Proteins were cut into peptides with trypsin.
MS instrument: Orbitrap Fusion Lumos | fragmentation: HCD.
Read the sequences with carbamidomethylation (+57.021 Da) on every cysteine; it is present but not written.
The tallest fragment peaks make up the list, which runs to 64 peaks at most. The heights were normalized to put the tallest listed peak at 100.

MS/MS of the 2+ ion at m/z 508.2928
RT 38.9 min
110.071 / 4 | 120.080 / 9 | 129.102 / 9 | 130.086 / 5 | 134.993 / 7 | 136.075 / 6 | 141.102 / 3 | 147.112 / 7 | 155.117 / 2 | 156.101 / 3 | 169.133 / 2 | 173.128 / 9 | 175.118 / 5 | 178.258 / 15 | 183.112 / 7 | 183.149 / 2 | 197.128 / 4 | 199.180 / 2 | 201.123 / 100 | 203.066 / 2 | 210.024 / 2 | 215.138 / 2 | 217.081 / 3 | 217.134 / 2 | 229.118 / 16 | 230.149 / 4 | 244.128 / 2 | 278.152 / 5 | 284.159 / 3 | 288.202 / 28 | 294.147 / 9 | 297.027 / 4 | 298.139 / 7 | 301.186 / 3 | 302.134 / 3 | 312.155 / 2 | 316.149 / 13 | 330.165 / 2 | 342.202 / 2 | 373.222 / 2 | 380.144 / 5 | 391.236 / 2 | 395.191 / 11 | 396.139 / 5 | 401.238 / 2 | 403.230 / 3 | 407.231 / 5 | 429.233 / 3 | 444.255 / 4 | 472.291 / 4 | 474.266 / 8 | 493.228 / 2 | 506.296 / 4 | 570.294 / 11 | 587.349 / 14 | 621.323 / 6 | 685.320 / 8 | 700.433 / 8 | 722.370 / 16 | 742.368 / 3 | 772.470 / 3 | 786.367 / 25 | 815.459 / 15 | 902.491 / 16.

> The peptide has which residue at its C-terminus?
Arginine [R].

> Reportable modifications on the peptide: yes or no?
No.

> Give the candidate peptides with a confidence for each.
LSDLLADIR, confident

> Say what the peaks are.
  175.12 y1
  288.20 y2
  403.23 y3
  474.27 y4
  587.35 y5
  700.43 y6
  815.46 y7
  902.49 y8
  201.12 b2
  316.15 b3
  429.23 b4
  183.11 b2-H2O
  298.14 b3-H2O
  173.13 a2
  401.24 a4
  203.07 internal SD
  229.12 internal DL
  342.20 internal DLL

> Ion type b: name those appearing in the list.
b2, b3 and b4.

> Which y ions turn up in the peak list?
y1, y2, y3, y4, y5, y6, y7 and y8.